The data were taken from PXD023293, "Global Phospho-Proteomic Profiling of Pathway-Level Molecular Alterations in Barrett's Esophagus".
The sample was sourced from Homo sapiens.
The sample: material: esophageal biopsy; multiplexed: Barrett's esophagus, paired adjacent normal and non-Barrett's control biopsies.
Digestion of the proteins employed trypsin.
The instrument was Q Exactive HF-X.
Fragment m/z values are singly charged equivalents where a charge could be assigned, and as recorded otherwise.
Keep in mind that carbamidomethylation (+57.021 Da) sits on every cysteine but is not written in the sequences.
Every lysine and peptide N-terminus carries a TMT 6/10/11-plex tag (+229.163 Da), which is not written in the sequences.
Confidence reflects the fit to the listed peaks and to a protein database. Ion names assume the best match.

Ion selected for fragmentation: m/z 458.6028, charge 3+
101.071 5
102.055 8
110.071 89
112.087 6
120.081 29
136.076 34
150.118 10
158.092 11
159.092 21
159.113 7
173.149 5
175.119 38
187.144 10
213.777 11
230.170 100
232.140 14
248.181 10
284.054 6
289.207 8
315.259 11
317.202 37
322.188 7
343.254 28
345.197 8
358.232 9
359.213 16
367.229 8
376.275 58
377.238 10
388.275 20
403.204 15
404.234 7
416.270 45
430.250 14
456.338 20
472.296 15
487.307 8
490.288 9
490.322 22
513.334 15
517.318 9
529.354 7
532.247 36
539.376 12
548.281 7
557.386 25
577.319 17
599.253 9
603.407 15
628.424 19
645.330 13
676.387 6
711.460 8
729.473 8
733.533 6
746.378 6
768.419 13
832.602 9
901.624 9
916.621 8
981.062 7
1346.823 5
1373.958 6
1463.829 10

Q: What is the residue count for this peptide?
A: Its length is 10 residues.

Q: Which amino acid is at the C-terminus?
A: Arginine (R).

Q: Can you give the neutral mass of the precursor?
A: 1372.787 Da, which is the difference m/z − 1.00728 multiplied by 3.

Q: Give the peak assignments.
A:
- 102.06: E immonium
- 112.09: R-NH3 immonium
- 158.09: y1-NH3
- 175.12: y1
- 230.17: whole tag
- 315.26: a1
- 343.25: b1
- 403.20: y3
- 456.34: b2
- 532.25: y4
- 539.38: b3-H2O
- 557.39: b3
- 628.42: b4
- 645.33: y5
- 711.46: b5-H2O
- 729.47: b5
- 746.38: y6

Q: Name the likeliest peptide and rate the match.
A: ILTATIENNR, 99%

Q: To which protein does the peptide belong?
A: Keratin, type I cytoskeletal 13 (KRT13, P13646), residues 166 to 175.

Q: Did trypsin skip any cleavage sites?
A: Missed sites: 0.

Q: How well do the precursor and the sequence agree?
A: That is an error of -0.8 ppm, since the calculated m/z is 458.6032.